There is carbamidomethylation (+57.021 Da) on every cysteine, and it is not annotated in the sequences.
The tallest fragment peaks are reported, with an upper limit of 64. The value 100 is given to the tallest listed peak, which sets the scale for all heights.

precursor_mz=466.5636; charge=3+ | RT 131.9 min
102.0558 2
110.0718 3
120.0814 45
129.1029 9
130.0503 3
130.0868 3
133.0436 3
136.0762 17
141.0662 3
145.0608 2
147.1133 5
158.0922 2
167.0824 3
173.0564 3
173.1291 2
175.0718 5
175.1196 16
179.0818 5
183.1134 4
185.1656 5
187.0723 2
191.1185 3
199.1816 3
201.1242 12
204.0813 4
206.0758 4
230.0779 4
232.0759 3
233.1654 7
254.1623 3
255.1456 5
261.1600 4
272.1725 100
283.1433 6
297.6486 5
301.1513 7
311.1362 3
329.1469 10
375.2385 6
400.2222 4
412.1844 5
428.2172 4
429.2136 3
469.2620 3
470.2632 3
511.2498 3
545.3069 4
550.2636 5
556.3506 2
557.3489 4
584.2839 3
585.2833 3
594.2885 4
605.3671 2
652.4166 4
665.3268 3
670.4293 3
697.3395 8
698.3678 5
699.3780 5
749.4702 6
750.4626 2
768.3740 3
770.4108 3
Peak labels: 120.0814 [Imm-F] | 136.0762 [Imm-Y] | 145.0608 [a2] | 158.0922 [y1-NH3] | 173.0564 [b2] | 173.1291 [internal-VT-CO] | 175.1196 [y1] | 183.1134 [internal-VT-H2O] | 201.1242 [internal-VT] | 230.0779 [b3] | 254.1623 [y2-H2O] | 255.1456 [y2-NH3] | 272.1725 [y2] | 301.1513 [a4] | 311.1362 [b4-H2O] | 329.1469 [b4] | 400.2222 [a5] | 428.2172 [b5] | 511.2498 [b6-H2O] | 550.2636 [y4] | 697.3395 [y5] | 768.3740 [y6]
Peptide: N[Deamidated]GGVVTTAFYDPR
Probability: 99%
PTMs: deamidation on N1
Calculated mass: 1396.6623 Da
Explained intensity: 62%
Backbone bonds with an ion: 9 of 12
Protein: Large ribosomal subunit protein uL15m (MRPL15, Q9P015)
Protein positions: 170-182
Taxon: Homo sapiens
Residues the ladder does not order: N1-G2, Y10-D11

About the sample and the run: The material is from Homo sapiens. Sample details: material: colorectal tissue, microdissected cells (FFPE); clinical group: adenoma. enzyme=trypsin. Method used for fragmentation: HCD.